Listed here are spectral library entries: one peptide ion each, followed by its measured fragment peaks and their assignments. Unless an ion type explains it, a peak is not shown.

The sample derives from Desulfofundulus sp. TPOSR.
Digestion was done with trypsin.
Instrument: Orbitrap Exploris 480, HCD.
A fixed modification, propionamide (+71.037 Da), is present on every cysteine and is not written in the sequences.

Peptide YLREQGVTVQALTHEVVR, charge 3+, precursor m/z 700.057
101.0715 16 imm. Q
110.0719 27 imm. H
136.0766 28 imm. Y
175.1192 40 y_1
320.1862 26 y_5 2+
370.7075 27 y_6 2+
373.2599 14 y_3
465.2472 28 b_8-H2O 2+
474.2523 28 b_8 2+
502.3026 24 y_4
523.7906 18 b_9 2+
527.2929 13 int(LREQ)
587.8172 33 b_10 2+
623.3354 19 b_11 2+
639.3621 59 y_5
694.0397 27 precursor-H2O 3+
694.3873 45 precursor-NH3 3+
740.4099 100 y_6
747.3847 27 b_6
846.4465 48 b_7
853.4947 63 y_7
854.4433 32 b_15-H2O 2+
924.5271 81 y_8
929.4903 23 b_8-H2O
947.5007 53 b_8
1035.5693 15 y_9-NH3
1046.5760 44 b_9
1052.5762 50 y_9
1174.6289 19 b_10
Est. probability: 0.99

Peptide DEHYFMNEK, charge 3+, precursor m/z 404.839
102.0556 35 imm. E
104.0532 50 imm. M
110.0719 24 imm. H
120.0813 100 imm. F
129.1027 33 y_1-H2O
130.0667 10 y_2-NH3 2+
136.0769 29 imm. Y
147.1142 17 y_1
258.1465 20 y_2-H2O
276.1578 16 y_2
373.1752 12 y_3-NH3
382.1376 17 b_3
390.1988 43 y_3
521.2418 33 y_4
545.2042 21 b_4
692.2731 12 b_5
Est. probability: 0.99

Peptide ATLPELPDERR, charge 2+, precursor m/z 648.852
112.0875 4 imm. R-NH3
145.0983 3 a_2
155.0814 5 b_2-H2O
173.0928 11 b_2
175.1197 22 y_1
199.1108 2 int(PE-CO)
227.1038 14 int(PE)
268.1669 17 b_3-H2O
312.1947 2 int(TLP)
331.2216 13 y_2
336.6798 3 y_5 2+
340.1885 14 int(LPE)
393.2183 21 y_6 2+
443.2428 3 y_3-NH3
460.2648 22 y_3
494.2641 2 b_5-H2O
497.7540 19 y_8-NH3 2+
506.2664 100 y_8 2+
512.2748 6 b_5
552.2692 6 int(PELPD)
562.8085 25 y_9 2+
607.3533 4 b_6-H2O
613.3326 5 y_10 2+
639.8474 20 precursor-H2O 2+
654.3294 8 y_5-H2O
655.3213 13 y_5-NH3
672.3460 14 y_5
785.4265 6 y_6
993.5139 13 y_8-H2O
994.5031 24 y_8-NH3
1011.5271 27 y_8
1122.5854 5 b_10
Est. probability: 0.99

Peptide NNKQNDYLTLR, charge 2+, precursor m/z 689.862
136.0758 3 imm. Y
158.0928 3 y_1-NH3
175.1197 17 y_1
212.0682 12 b_2-NH3
229.0934 17 b_2
288.2039 9 y_2
339.1828 4 b_3-H2O
340.1628 14 b_3-NH3
357.1884 8 b_3
389.2507 18 y_3
468.2223 10 b_4-NH3
485.2500 10 b_4
502.3371 9 y_4
567.3043 9 y_9-NH3 2+
575.8165 48 y_9 2+
624.3286 7 y_10-NH3 2+
632.8378 20 y_10 2+
665.4018 34 y_5
681.3479 83 precursor-NH3 2+
780.4299 20 y_6
894.4724 79 y_7
1004.5223 8 y_8-H2O
1005.5030 21 y_8-NH3
1022.5323 100 y_8
1150.6260 24 y_9
Est. probability: 0.99